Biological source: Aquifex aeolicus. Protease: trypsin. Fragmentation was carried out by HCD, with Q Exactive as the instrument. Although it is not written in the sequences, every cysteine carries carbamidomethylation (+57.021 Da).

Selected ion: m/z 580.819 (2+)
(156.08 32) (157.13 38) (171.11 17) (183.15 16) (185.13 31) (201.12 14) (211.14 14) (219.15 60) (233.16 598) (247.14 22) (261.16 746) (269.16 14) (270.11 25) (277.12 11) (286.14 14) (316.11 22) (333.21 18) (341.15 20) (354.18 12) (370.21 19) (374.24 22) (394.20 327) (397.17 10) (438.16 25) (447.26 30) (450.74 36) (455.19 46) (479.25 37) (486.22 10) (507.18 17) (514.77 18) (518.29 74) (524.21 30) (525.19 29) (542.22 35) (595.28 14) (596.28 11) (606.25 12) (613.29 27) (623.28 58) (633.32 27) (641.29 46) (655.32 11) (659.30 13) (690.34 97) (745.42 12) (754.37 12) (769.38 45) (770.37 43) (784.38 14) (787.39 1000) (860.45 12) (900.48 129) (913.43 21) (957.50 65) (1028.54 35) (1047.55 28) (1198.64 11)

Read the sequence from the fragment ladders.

Precursor m/z 580.819 at 2+ works out to 1159.623 Da neutral mass.

y ions, from the C-terminus, starting at water plus a proton (19.018):
y? 333.21: +314.19 = tentatively K + W, order unknown
y? 447.26: +114.05 = N
y? 518.29: +71.03 = A
y? 633.32: +115.03 = D
y? 690.34: +57.02 = G
y? 787.39: +97.05 = P
y? 900.48: +113.09 = L/I
y? 1047.55: +147.07 = F
The last y ion falls 113.08 short of MH+, which corresponds to L/I

b series, N-terminal residue first, counted from a proton (1.007):
b2 261.16: +260.15 = tentatively F + L/I, order unknown
b3 374.24: +113.08 = L/I

From these steps alone: LFLPGDAN[314.19]. Each L may be isoleucine.

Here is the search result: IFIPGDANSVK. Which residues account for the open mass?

Gap 314.19 -> SVK (314.195)
Total: 1159.624 Da calculated, 1159.623 Da from the precursor.

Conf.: very high
Peak labels: 183.15 is IP-28 internal, 211.14 is IP internal, 233.16 is a2, 261.16 is b2, 270.11 is PGD internal, 333.21 is y3, 341.15 is PGDA internal, 374.24 is b3, 394.20 is y8^2+, 447.26 is y4, 450.74 is y9^2+, 455.19 is PGDAN internal, 518.29 is y5, 542.22 is PGDANS internal, 633.32 is y6, 690.34 is y7, 769.38 is y8-18, 770.37 is y8-17, 787.39 is y8, 900.48 is y9, 1047.55 is y10